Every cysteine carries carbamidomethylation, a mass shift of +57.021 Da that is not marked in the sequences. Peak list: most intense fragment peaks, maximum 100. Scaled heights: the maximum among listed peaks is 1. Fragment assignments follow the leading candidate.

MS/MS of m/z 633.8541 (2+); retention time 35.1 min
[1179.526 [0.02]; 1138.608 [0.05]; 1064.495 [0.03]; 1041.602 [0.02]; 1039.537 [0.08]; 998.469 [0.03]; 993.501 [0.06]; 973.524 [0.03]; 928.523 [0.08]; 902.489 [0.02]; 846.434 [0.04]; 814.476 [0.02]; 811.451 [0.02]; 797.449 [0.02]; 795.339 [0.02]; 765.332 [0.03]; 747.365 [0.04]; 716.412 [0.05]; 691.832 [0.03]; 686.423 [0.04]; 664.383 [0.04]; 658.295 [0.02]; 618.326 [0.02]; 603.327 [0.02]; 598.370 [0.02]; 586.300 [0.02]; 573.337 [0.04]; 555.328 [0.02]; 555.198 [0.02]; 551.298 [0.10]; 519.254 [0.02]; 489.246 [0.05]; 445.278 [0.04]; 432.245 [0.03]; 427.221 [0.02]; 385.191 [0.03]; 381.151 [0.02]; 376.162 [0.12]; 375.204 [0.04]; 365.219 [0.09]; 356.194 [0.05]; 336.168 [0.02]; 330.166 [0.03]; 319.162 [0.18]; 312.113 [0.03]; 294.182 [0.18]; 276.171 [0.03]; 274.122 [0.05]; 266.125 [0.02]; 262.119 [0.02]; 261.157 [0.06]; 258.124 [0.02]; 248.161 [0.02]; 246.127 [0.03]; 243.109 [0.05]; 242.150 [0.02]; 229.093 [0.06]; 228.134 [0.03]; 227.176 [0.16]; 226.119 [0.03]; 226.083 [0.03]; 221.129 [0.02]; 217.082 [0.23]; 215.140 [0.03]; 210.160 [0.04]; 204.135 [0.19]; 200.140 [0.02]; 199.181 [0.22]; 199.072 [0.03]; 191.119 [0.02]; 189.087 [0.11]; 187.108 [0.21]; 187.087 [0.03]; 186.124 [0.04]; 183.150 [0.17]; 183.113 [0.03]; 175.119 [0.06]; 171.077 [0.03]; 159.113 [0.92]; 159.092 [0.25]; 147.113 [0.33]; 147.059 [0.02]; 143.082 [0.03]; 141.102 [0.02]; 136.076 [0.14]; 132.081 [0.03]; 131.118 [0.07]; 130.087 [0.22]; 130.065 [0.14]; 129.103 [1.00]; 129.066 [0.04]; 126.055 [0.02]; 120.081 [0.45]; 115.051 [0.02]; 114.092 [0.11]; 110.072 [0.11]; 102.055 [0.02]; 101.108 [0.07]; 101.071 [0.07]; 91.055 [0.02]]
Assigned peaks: [(147.113, "y1"), (294.182, "y2"), (365.219, "y3"), (551.298, "y4"), (664.383, "y5"), (811.451, "y6"), (1039.537, "y8"), (1138.608, "y9"), (603.327, "b5"), (716.412, "b6"), (902.489, "b7"), (973.524, "b8"), (129.103, "y1-H2O"), (130.087, "y1-NH3"), (276.171, "y2-H2O"), (210.160, "b2-H2O"), (586.300, "b5-NH3"), (101.108, "a1"), (375.204, "internal NFL"), (376.162, "internal NNF"), (489.246, "internal NNFL"), (120.081, "imm. F"), (159.092, "imm. W")]
Proposed sequence: KVNNFLWAFK [99%]
Molecular formula: C63H91N15O13; Calculated monoisotopic mass: 1265.6921 Da; Mass error: +1.2 ppm; Matched intensity: 40%; Species: Plasmodium falciparum
Probably mixed in: LLINQIQALNK, 2+, precursor 634.39. Ions: b2 227.176, y2 261.157, y4 445.278, y5 573.337, y6 686.423, y7 814.476, y8 928.523, y9 1041.602

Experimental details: The sample comes from Plasmodium falciparum 3D7. The study asks whether Plasmodium falciparum has a Mediator complex. It identifies interaction partners of the conserved Mediator subunit PfMed31 by co-immunoprecipitation of HA-tagged PfMed31 from parasites, followed by mass spectrometry. Only one pull-down run is deposited. Proteins were cut into peptides with trypsin. Instrument used: Q Exactive.